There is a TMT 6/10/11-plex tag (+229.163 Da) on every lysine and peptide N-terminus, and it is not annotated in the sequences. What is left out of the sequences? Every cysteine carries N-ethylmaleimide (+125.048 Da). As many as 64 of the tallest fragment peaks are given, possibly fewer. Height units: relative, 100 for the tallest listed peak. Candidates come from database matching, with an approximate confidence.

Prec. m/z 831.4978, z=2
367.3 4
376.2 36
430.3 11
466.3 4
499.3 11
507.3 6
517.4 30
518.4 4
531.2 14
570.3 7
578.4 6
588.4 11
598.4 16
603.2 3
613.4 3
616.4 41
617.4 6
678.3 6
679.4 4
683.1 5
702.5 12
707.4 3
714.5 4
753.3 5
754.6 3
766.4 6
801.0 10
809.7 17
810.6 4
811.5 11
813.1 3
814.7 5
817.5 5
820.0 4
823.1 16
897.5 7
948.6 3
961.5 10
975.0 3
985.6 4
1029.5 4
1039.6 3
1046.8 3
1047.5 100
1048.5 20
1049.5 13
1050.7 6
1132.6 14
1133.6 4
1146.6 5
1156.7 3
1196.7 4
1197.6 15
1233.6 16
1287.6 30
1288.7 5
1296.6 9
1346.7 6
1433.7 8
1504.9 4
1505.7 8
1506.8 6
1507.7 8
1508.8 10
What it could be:
1. HVFTLQTVMK (99%)
PTMs: only the fixed ones; Elemental formula: C71[13C]8H130N16[15N]2O18S; Theoretical neutral mass: 1660.9740 Da; Mass error: +4.2 ppm; Bond coverage: 7 of 9; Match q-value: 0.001; Precursor neutral mass: 1660.981 Da
Ions assigned:
367.3 4 b1
376.2 36 y1
430.3 11 ?
466.3 4 b2
499.3 11 ?
507.3 6 y2
517.4 30 ?
518.4 4 ?
531.2 14 ?
570.3 7 ?
578.4 6 ?
588.4 11 y3-H2O
598.4 16 ?
603.2 3 ?
613.4 3 b3
616.4 41 ?
617.4 6 ?
678.3 6 ?
679.4 4 ?
683.1 5 ?
702.5 12 ?
707.4 3 y4
714.5 4 b4
753.3 5 ?
754.6 3 ?
766.4 6 ?
801.0 10 ?
809.7 17 ?
810.6 4 ?
811.5 11 ?
813.1 3 ?
814.7 5 ?
817.5 5 y5-H2O
820.0 4 ?
823.1 16 ?
897.5 7 ?
948.6 3 y6
961.5 10 ?
975.0 3 ?
985.6 4 ?
1029.5 4 ?
1039.6 3 b7-NH3
1046.8 3 ?
1047.5 100 ?
1048.5 20 ?
1049.5 13 ?
1050.7 6 ?
1132.6 14 ?
1133.6 4 ?
1146.6 5 ?
1156.7 3 ?
1196.7 4 y8
1197.6 15 ?
1233.6 16 ?
1287.6 30 ?
1288.7 5 ?
1296.6 9 ?
1346.7 6 ?
1433.7 8 ?
1504.9 4 ?
1505.7 8 ?
1506.8 6 ?
1507.7 8 ?
1508.8 10 ?

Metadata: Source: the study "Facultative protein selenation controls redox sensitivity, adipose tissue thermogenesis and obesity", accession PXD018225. Sample organism: Mus musculus. Digestion protease: trypsin. Acquired on LTQ Orbitrap Velos with CID. Fragments were measured at unit resolution, so match them within 0.5 m/z.